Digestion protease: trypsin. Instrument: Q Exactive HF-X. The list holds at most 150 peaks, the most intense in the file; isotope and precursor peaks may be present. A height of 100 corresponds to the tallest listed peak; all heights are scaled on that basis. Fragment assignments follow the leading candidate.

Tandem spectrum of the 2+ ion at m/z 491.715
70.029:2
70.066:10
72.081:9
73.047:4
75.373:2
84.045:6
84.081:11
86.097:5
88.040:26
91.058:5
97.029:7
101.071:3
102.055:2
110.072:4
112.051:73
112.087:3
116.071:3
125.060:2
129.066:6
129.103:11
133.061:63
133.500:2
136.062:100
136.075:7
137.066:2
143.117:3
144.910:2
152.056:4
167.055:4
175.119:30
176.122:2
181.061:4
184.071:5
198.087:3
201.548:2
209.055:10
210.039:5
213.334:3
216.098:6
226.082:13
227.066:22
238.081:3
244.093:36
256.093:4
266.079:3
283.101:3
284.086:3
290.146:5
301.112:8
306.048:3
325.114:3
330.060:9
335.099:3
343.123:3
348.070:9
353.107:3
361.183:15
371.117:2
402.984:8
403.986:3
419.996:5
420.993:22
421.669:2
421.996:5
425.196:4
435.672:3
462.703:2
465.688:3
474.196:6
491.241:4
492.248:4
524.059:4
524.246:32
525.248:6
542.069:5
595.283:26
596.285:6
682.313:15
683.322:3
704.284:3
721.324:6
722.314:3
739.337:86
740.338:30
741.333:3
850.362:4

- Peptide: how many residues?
  A total of 9 residues.

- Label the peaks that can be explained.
  * 175.119 = y1 +R
* 290.146 = y2 +N[+0.9840]
* 361.183 = y3 +A
* 524.246 = y4 +Y
* 595.283 = y5 +A
* 682.313 = y6 +S
* 739.337 = y7 +G
* 244.093 = b2 +DQ
* 301.112 = b3 +G
* 721.324 = y7-H2O
* 722.314 = y7-NH3
* 850.362 = y8-NH3
* 425.196 = y8-H2O(2+)
* 226.082 = b2-H2O
* 227.066 = b2-NH3
* 283.101 = b3-H2O
* 284.086 = b3-NH3
* 371.117 = b4-NH3
* 88.040 = a1
* 216.098 = a2
* 84.045 = Imm-Q-NH3
* 101.071 = Imm-Q
* 112.087 = Imm-R-NH3
* 136.075 = Imm-Y
* 176.122 = y1 M+1
* 525.248 = y4 M+1
* 596.285 = y5 M+1
* 683.322 = y6 M+1
* 740.338 = y7 M+1

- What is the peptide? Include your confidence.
  DQGSAYAN[+0.9840]R (confident, 99%)

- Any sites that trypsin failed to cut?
  Missed sites: 0.

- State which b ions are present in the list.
  b2 and b3.

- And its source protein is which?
  CD276 antigen (Cd276, A0A9J7FXR4), residues 110 to 118.

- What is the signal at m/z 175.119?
  m/z 175.119 corresponds to y1, i.e. the last residue (R), charge 1+.